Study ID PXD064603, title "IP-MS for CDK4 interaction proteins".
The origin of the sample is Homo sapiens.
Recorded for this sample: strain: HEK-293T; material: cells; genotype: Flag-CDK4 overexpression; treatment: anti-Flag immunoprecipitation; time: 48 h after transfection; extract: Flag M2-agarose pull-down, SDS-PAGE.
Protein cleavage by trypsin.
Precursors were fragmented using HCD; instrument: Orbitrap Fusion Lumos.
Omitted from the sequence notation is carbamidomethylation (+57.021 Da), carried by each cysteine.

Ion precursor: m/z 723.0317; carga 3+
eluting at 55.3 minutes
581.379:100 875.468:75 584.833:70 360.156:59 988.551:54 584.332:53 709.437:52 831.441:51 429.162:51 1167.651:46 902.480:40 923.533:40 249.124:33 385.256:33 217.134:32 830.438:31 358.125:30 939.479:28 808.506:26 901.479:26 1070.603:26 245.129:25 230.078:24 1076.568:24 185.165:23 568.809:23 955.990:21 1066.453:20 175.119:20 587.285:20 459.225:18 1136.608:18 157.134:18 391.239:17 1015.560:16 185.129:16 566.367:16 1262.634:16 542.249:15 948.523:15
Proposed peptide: QYETPFEGNLINQEIMLK (0.60); else none of these (0.40)
Neutral mass: 2166.073 Da
What each peak is: 875.468 (y7+), 988.551 (y8+), 1066.453 (b9+), 391.239 (y3+)